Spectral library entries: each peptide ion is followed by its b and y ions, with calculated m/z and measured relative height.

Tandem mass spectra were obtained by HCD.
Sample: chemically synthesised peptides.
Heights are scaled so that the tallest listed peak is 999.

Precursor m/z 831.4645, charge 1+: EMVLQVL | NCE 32
132.1019	160	y1
231.1703	70	y2
261.0904	919	b2
359.2289	100	y3
360.1588	999	b3
473.2428	270	b4
601.3014	180	b5
700.3698	80	b6

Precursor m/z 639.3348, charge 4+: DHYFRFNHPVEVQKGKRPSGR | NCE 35
175.1190	160	y1
232.1404	20	y2
253.0931	709	b2
350.7143	20	y6(2+)
360.1666	20	b5(2+)
379.2250	50	y7(2+)
414.5739	10	y11(3+)
416.1565	120	b3
416.2252	180	y4
433.7008	20	b6(2+)
443.2725	70	y8(2+)
447.5967	30	y12(3+)
479.9477	460	y13(3+)
490.7223	80	b7(2+)
507.3018	110	y9(2+)
525.6340	40	y14(3+)
556.8360	320	y10(2+)
559.2518	140	b8(2+)
607.7781	20	b9(2+)
612.6711	20	y16(3+)
621.3573	769	y11(2+)
657.3123	20	b10(2+)
664.7048	30	y17(3+)
670.8915	460	y12(2+)
713.7276	220	y18(3+)
719.4178	999	y13(2+)
721.8336	20	b11(2+)
768.0820	450	y19(3+)
787.9473	40	y14(2+)
866.3944	40	b6
980.4373	130	b7
1117.4962	100	b8

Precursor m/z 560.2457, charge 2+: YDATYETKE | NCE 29
148.0604	110	y1
276.1554	210	y2
279.0975	999	b2
335.1581	30	y5(2+)
350.1347	220	b3
377.2031	280	y3
451.1823	90	b4
506.2457	180	y4
669.3090	460	y5
770.3567	380	y6
841.3938	819	y7
956.4207	559	y8

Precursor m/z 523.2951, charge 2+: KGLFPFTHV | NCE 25
118.0863	50	y1
186.1237	50	b2
255.1452	290	y2
299.2078	90	b3
356.1928	90	y3
446.2762	310	b4
464.7556	999	b8(2+)
503.2613	30	y4
543.3289	20	b5
600.3140	500	y5
690.3973	50	b6
747.3824	140	y6
791.4450	260	b7
860.4665	60	y7
917.4880	380	y8
928.5040	50	b8

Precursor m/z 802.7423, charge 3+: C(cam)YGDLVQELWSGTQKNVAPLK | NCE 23
147.1128	12	y1
324.1013	309	b2
357.2496	143	y3
381.1227	95	b3
428.2867	24	y4
496.1497	131	b4
528.3140	12	y10(2+)
571.8300	59	y11(2+)
609.2337	95	b5
664.8697	83	y12(2+)
708.3021	71	b6
721.4117	48	y13(2+)
785.9330	119	y14(2+)
836.3607	24	b7
849.9623	416	y15(2+)
899.4965	369	y16(2+)
956.0386	178	y17(2+)
965.4033	12	b8
1013.5520	107	y18(2+)
1042.0627	999	y19(2+)
1123.5944	48	y20(2+)
1142.6528	12	y11

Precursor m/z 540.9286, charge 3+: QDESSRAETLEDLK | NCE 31
147.1128	455	y1
244.0928	76	b2
260.1969	999	y2
309.1789	38	y5(2+)
359.7027	25	y6(2+)
375.2238	114	y3
504.2664	266	y4
537.7931	101	y9(2+)
581.3091	341	y10(2+)
617.3505	202	y5
624.8251	784	y11(2+)
689.3464	493	y12(2+)
718.3981	266	y6
737.8364	38	b13(2+)
746.8599	316	y13(2+)
847.4407	51	y7
918.4778	51	y8

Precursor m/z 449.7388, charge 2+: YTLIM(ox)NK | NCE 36
147.1128	217	y1
261.1557	739	y2
265.1183	261	b2
408.1911	999	y3
521.2752	652	y4
634.3593	304	y5
735.4069	217	y6

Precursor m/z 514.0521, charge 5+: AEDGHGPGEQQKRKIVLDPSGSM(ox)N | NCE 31
133.0608	999	y1
201.0870	370	b2
255.6008	30	b5(2+)
280.0962	130	y2
316.1139	40	b3
367.1282	70	y3
412.1864	30	b12(3+)
424.1497	20	y4
510.1943	100	b5
511.1817	30	y5
530.2874	10	y14(3+)
544.6132	20	b15(3+)
567.2158	50	b6
577.6359	60	b16(3+)
588.8001	20	y11(2+)
608.2344	60	y6
615.3306	100	b17(3+)
615.9877	50	y16(3+)
634.9949	20	y17(3+)
653.6729	529	b18(3+)
667.3458	70	y18(3+)
686.0239	80	b19(3+)
686.3530	80	y19(3+)
715.0345	90	b20(3+)
734.0417	290	b21(3+)
751.0464	30	y21(3+)
763.0524	120	b22(3+)
922.4923	20	b17(2+)
923.4780	20	y16(2+)
980.0058	70	b18(2+)

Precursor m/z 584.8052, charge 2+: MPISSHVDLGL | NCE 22
132.1019	100	y1
189.1234	240	y2
229.1005	80	b2
302.2074	120	y3
342.1846	170	b3
417.2344	70	y4
429.2166	20	b4
434.2051	240	b8(2+)
470.7585	70	y9(2+)
490.7471	589	b9(2+)
516.3028	20	y5
519.2849	999	y10(2+)
653.3076	40	b6
740.3937	40	y7
752.3760	110	b7
827.4258	230	y8
867.4029	190	b8
940.5098	220	y9
980.4870	220	b9
1037.5626	360	y10

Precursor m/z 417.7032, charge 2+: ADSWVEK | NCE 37
147.1128	868	y1
187.0713	642	b2
276.1554	999	y2
375.2238	928	y3
561.3031	238	y4
648.3351	380	y5
763.3621	202	y6

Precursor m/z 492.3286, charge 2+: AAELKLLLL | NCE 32
132.1019	809	y1
143.0815	579	b2
245.1860	410	y2
272.1241	340	b3
358.2700	20	y3
385.2082	210	b4
513.3031	110	b5
599.4490	230	y5
626.3872	599	b6
712.5331	230	y6
739.4713	999	b7
841.5757	200	y7
852.5553	210	b8
912.6129	30	y8

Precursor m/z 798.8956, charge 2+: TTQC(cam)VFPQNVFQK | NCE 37
147.1128	120	y1
203.1026	150	b2
275.1714	130	y2
331.1612	100	b3
422.2398	410	y3
430.7349	60	y7(2+)
491.1919	160	b4
504.2691	30	y8(2+)
521.3082	160	y4
590.2603	30	b5
635.3511	270	y5
763.4097	90	y6
860.4625	999	y7
1007.5309	420	y8
1106.5994	60	y9
1266.6300	70	y10

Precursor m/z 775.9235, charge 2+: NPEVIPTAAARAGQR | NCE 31
175.1190	350	y1
212.1030	450	b2
341.1456	529	b3
431.2361	110	y4
440.2140	979	b4
499.7781	300	y10(2+)
553.2980	270	b5
556.3202	140	y11(2+)
605.8544	360	y12(2+)
670.3757	430	y13(2+)
718.9020	340	y14(2+)
998.5490	999	y10
1111.6331	190	y11
1376.7281	100	b14